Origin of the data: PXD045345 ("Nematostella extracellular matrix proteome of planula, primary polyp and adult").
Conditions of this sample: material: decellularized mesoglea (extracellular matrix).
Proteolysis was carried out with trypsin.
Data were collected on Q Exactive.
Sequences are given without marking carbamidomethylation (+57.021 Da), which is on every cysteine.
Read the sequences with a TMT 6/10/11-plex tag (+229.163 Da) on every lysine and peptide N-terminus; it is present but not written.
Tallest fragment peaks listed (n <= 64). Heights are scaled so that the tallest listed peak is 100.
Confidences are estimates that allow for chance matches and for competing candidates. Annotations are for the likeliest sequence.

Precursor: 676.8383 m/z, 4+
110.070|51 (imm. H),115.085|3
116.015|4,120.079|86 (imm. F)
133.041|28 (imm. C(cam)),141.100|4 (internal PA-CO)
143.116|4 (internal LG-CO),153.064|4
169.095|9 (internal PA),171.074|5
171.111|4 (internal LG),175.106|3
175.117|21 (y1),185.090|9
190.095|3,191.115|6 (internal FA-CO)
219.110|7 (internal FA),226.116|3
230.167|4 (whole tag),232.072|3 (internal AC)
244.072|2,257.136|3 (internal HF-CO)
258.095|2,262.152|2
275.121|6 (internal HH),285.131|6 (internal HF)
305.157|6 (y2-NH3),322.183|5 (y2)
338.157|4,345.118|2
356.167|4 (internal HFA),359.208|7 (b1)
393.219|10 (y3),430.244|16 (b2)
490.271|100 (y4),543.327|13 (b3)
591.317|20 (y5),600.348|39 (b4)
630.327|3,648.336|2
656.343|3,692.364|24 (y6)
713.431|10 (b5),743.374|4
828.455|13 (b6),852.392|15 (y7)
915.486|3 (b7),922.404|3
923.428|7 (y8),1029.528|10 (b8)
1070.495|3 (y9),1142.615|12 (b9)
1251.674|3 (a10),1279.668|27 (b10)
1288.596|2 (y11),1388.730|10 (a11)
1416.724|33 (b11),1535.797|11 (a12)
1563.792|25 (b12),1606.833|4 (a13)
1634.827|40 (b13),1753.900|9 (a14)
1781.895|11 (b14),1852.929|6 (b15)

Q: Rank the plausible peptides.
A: EALGIDSNIHHFAFACTTPAFR
Assignment confidence: 99%

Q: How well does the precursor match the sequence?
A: The theoretical value, m/z 676.8430, yields a relative error of -7.0 ppm.

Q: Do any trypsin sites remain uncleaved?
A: None.

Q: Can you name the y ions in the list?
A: y1, y2, y3, y4, y5, y6, y7, y8, y9 and y11.

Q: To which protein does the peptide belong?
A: Death domain-containing protein (NEMVEDRAFT_v1g237924, A7RFT1), residues 49 to 70.